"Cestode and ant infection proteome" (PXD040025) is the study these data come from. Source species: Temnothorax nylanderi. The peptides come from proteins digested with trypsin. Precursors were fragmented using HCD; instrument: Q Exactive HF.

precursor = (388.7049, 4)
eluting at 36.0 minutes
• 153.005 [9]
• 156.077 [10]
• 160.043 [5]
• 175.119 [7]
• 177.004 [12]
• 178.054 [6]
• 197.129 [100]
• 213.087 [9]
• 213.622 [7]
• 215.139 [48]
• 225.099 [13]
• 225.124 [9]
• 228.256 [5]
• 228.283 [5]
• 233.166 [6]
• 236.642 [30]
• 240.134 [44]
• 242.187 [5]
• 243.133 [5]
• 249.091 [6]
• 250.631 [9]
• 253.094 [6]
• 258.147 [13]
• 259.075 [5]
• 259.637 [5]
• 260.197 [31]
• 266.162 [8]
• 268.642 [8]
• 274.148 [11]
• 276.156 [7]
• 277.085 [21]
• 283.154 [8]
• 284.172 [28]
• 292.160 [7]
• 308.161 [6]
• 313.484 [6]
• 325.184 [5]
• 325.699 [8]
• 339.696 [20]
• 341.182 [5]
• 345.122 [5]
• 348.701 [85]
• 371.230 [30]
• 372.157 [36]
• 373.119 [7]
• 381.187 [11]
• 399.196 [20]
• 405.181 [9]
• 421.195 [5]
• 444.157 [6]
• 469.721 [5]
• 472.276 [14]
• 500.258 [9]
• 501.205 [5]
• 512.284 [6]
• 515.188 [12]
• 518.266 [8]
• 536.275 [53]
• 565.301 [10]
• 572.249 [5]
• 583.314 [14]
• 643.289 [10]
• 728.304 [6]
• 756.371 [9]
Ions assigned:
- b2, 242.187
- y2-H2O, 266.162
- y5-H2O²⁺, 283.154
- y2, 284.172
- y5²⁺, 292.160
- y3-H2O, 381.187
- y3, 399.196
- y4, 512.284
- y5-H2O, 565.301
- y5, 583.314
- b7, 756.371
Assignment: LKPDC(+57.02)AAVNAIDHK
Confidence in the match: 90%
Theoretical neutral mass: 1550.7875 Da
Error: +1.9 ppm
Intensity explained: 14%
Backbone bonds with an ion: 6 of 13
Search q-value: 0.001
Observed mass: 1550.790 Da